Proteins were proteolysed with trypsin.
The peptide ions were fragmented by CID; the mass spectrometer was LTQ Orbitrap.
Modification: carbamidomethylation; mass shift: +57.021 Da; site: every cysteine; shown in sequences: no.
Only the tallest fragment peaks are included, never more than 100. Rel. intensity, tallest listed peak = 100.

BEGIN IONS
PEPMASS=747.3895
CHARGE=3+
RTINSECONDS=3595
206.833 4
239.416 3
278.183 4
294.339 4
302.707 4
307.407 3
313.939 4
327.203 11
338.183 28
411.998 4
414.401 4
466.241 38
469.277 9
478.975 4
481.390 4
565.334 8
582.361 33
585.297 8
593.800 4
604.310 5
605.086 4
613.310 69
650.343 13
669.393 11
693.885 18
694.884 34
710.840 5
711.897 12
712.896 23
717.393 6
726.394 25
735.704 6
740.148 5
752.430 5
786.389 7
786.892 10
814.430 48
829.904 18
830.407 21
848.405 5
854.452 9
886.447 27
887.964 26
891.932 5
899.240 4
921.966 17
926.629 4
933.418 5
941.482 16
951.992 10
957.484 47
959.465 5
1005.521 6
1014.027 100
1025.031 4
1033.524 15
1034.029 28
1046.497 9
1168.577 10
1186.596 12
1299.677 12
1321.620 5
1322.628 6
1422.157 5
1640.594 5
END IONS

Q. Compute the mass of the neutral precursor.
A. 2239.147 Da, from (m/z − 1.00728) × 3.

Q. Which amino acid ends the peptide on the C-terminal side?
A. Arginine (R).

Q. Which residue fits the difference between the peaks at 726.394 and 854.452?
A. Measured gap 128.058 versus residue mass 128.059: a match to glutamine (Q).

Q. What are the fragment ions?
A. [(1014.027, "y18++"), (613.310, "y4"), (957.484, "y17++"), (466.241, "y3"), (582.361, "b6"), (338.183, "y2"), (886.447, "y15++"), (726.394, "y5"), (830.407, "y14++ 13C"), (829.904, "y14++"), (921.966, "y16++"), (941.482, "y7"), (1299.677, "b13"), (1186.596, "b12"), (669.393, "b7"), (327.203, "b3"), (1168.577, "b12-H2O"), (786.892, "y13++ 13C"), (469.277, "b5"), (854.452, "y6"), (565.334, "b6-NH3"), (786.389, "y13++"), (1005.521, "y18-NH3++")]

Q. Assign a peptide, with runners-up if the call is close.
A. NVIAALSDSESVLSQLFQYR
Probability: 99%

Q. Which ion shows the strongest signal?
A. That's y18++ at m/z 1014.027, in other words the last 18 residues (IAALSDSESVLSQLFQYR), charge 2+.

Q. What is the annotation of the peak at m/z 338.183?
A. mz=338.183; ion=y2; description=the last 2 residues (YR), charge 1+